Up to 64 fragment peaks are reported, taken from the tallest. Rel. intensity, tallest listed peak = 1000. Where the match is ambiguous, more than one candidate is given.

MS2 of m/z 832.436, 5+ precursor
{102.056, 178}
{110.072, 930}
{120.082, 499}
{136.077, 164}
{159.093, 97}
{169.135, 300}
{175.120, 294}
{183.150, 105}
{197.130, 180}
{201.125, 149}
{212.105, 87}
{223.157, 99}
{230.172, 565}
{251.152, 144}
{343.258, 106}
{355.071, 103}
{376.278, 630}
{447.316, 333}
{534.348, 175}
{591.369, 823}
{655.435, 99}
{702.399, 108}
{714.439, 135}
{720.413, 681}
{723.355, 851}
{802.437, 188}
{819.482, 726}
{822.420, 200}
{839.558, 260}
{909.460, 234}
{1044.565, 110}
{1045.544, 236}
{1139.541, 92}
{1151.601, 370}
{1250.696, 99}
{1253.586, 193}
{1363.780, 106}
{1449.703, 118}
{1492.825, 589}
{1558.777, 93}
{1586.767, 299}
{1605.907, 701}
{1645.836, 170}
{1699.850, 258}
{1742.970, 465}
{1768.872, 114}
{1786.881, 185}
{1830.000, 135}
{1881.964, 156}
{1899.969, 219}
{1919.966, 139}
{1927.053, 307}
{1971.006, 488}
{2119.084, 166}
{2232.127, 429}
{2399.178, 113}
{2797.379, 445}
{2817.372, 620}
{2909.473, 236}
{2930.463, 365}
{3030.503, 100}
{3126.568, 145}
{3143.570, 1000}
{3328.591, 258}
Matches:
#1 (tmt)-GFSSDVSTEGGPVHLSLAFNPSHLEIVNPVVEGSAK(tmt) + a sodium ion in place of a proton (+21.982 Da) (site open) | highly likely, 90%
What each peak is:
{102.056, 178} imm. E
{110.072, 930} imm. H
{120.082, 499} imm. F
{136.077, 164} unassigned
{159.093, 97} unassigned
{169.135, 300} PV-28 internal
{175.120, 294} unassigned
{183.150, 105} unassigned
{197.130, 180} PV internal
{201.125, 149} LS internal
{212.105, 87} NP internal
{223.157, 99} HL-28 internal
{230.172, 565} whole tag
{251.152, 144} HL internal
{343.258, 106} unassigned
{355.071, 103} unassigned
{376.278, 630} y1
{447.316, 333} y2
{534.348, 175} y3
{591.369, 823} y4
{655.435, 99} unassigned
{702.399, 108} y5-18
{714.439, 135} unassigned
{720.413, 681} y5
{723.355, 851} b5
{802.437, 188} unassigned
{819.482, 726} y6
{822.420, 200} b6
{839.558, 260} unassigned
{909.460, 234} b7
{1044.565, 110} unassigned
{1045.544, 236} unassigned
{1139.541, 92} b9
{1151.601, 370} unassigned
{1250.696, 99} unassigned
{1253.586, 193} b11
{1363.780, 106} unassigned
{1449.703, 118} b13
{1492.825, 589} y12
{1558.777, 93} a14
{1586.767, 299} b14
{1605.907, 701} y13
{1645.836, 170} unassigned
{1699.850, 258} b15
{1742.970, 465} y14
{1768.872, 114} b16-18
{1786.881, 185} b16
{1830.000, 135} y15
{1881.964, 156} b17-18
{1899.969, 219} b17
{1919.966, 139} unassigned
{1927.053, 307} y16
{1971.006, 488} b18
{2119.084, 166} unassigned
{2232.127, 429} b20
{2399.178, 113} b22-17
{2797.379, 445} unassigned
{2817.372, 620} b25
{2909.473, 236} unassigned
{2930.463, 365} b26
{3030.503, 100} unassigned
{3126.568, 145} b28-17
{3143.570, 1000} b28
{3328.591, 258} unassigned

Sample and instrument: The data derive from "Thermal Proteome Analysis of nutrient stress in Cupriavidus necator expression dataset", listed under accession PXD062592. Taxonomy: Cupriavidus necator H16. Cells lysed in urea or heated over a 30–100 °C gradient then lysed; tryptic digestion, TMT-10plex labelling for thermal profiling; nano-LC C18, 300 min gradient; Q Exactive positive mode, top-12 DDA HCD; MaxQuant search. Cleavage enzyme: trypsin. The spectra were recorded on Q Exactive. Note that fragments of known charge are reported as if singly charged.